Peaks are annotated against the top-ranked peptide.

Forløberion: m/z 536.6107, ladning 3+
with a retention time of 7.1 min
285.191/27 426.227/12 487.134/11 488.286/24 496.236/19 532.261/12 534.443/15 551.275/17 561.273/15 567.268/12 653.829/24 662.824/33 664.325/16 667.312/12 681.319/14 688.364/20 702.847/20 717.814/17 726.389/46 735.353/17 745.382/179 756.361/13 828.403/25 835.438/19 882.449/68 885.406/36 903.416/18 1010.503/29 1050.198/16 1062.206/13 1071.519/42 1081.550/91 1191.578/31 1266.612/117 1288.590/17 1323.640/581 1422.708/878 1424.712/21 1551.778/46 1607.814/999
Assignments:
488.286	y4
688.364	y6
745.382	y7
882.449	y8
1010.503	y10
1081.550	y11
1266.612	y13
1323.640	y14
1422.708	y15
285.191	b3
726.389	b9
1191.578	b14
532.261	y11-H2O^2
702.847	y15-H2O^2
Match: GKVGGQAGAHGAEALER
P(correct): 99%
Other possibilities: none in contention
PTMs: none; Explained intensity: 59%; Bonds covered: 10 of 16; Precursor neutral mass: 1606.810 Da; Cleavage: one end was not made by the enzyme; Stretches of unproven order: G1-K2, G5-Q6, G8-A9, A12-E13, L15-R17

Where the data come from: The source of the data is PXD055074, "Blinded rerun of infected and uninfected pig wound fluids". Material from Sus scrofa domesticus was analysed. Recorded for this sample: material: wound fluid from dressing; time: 24 hours post infection (day 1); extract: endogenous peptides (30 kDa filtrate). Protease: trypsin. What were the spectra measured on? timsTOF HT.